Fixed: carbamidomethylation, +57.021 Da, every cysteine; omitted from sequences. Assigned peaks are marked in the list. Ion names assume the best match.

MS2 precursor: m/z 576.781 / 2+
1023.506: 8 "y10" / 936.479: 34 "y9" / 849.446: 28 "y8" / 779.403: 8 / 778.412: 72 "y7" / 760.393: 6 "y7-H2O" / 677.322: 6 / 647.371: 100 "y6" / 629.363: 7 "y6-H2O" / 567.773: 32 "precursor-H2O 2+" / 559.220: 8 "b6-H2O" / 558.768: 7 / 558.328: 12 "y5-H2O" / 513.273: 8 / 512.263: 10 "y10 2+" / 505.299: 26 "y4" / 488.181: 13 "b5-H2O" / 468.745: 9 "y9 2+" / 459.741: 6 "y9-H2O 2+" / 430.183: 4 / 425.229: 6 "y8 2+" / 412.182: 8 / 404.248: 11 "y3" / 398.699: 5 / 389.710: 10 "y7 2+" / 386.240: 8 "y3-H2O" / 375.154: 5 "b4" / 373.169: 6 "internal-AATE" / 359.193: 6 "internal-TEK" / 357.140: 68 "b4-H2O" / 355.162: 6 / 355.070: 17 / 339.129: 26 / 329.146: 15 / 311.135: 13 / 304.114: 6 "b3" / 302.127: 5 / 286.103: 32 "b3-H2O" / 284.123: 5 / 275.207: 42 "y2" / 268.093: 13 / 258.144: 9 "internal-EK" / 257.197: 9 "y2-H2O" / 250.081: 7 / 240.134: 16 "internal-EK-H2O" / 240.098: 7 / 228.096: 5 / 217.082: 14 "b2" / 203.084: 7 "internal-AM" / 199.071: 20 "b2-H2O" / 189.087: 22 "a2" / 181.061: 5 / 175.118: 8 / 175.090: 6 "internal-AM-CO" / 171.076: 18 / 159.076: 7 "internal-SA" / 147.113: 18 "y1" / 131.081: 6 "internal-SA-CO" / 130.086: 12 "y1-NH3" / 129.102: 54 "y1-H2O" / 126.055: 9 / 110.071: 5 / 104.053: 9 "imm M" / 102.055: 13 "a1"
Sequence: ESSAMAATEKK
Probability correct: 99%
Alternatives: none found
Formula: C46H81N13O19S; Monoisotopic mass: 1151.5492 Da; Bonds covered: 9 of 10; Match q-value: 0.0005; Peptide ends: one end was not made by the enzyme; Order not fixed by the main ion series: none

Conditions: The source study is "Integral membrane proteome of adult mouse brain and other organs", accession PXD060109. Sample source (organism): Mus musculus. Sample conditions: genotype: wild type; material: heart; extract: integral membrane fraction (carbonate-extracted); time: adult. Proteolysis: trypsin.